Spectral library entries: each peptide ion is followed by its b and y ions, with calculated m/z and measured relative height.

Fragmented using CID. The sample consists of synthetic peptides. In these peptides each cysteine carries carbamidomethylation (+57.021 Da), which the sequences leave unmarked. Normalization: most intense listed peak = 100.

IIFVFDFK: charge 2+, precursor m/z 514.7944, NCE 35
227.175 22 b2
294.181 5 y2
374.244 4 b3
401.710 2 y6^2
409.208 2 y3
473.312 5 b4
556.277 8 y4
620.381 1 b5
655.345 8 y5
735.408 4 b6
802.413 100 y6
915.497 3 y7

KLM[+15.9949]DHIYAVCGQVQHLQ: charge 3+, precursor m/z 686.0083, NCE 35
242.186 2 b2
260.160 8 y2
312.677 2 y5^2
321.157 1 b5^2
376.706 3 y6^2
377.699 5 b6^2
389.222 2 b3
397.219 17 y3
405.217 3 y7^2
459.231 18 b7^2
485.232 29 y8^2
494.750 71 b8^2
504.249 6 b4
525.278 26 y4
534.766 13 y9^2
544.284 91 b9^2
570.285 20 y10^2
624.346 100 y5
641.308 27 b5
651.817 16 y11^2
652.810 20 b11^2
708.359 5 y12^2
716.839 44 b12^2
752.405 17 y6
754.392 16 b6
766.373 57 b13^2
776.888 6 y13^2
809.426 59 y7
830.403 42 b14^2
834.402 8 y14^2
898.932 23 b15^2
907.919 6 y15^2
917.455 11 b7
955.474 100 b16^2
964.461 23 y16^2
969.457 62 y8
988.492 16 b8
1068.526 15 y9
1087.560 19 b9
1139.563 9 y10
1302.626 1 y11
1304.613 2 b11

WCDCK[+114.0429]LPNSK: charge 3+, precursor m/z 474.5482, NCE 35
174.598 2 y3^2
223.124 4 y4^2
234.145 2 y2
279.666 2 y5^2
347.117 5 b2
348.188 2 y3
400.735 6 y6^2
432.660 6 b5^2
445.241 100 y4
462.144 20 b3
480.750 12 y7^2
489.202 14 b6^2
538.264 8 y8^2
558.325 17 y5
594.750 2 b8^2
618.279 14 y9^2
622.175 9 b4
638.266 1 b9^2
800.462 1 y6
864.313 2 b5
960.493 1 y7
977.397 1 b6

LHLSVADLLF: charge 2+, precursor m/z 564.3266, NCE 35
166.086 4 y1
279.170 8 y2
392.254 1 y3
425.245 26 b8^2
451.266 1 b4
481.787 100 b9^2
507.281 2 y4
507.785 2 y9^2
550.335 4 b5
621.372 4 b6
736.399 6 b7
849.483 50 b8
962.567 37 b9

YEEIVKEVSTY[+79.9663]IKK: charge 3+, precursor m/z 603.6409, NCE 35
275.208 2 y2
293.113 18 b2
366.688 4 y5^2
388.292 6 y3
410.204 8 y6^2
422.156 9 b3
446.227 3 b7^2
459.738 5 y7^2
495.761 7 b8^2
524.260 3 y8^2
535.240 6 b4
539.277 5 b9^2
588.307 12 y9^2
589.801 10 b10^2
631.321 10 y4
634.308 4 b5
637.841 12 y10^2
694.383 19 y11^2
711.315 4 b11^2
732.369 11 y5
758.905 100 y12^2
762.403 3 b6
767.857 7 b12^2
819.401 19 y6
823.426 8 y13^2
831.905 2 b13^2
891.446 8 b7
918.470 4 y7
990.514 5 b8
1077.546 1 b9

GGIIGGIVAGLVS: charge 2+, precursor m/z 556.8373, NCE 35
205.118 17 y2
228.134 26 b3
341.218 49 b4
375.224 23 y4
398.240 11 b5
446.261 40 y5
455.261 20 b6
545.329 83 y6
568.345 60 b7
658.413 14 y7
667.414 71 b8
715.435 11 y8
738.451 46 b9
772.456 100 y9
795.472 6 b10
885.540 29 y10
908.556 89 b11
998.624 9 y11
1007.625 91 b12

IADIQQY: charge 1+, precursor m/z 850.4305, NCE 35
300.155 13 b3
310.140 5 y2
413.239 10 b4
438.198 20 y3
541.298 51 b5
551.282 5 y4
666.309 6 y5
669.357 100 b6
737.346 2 y6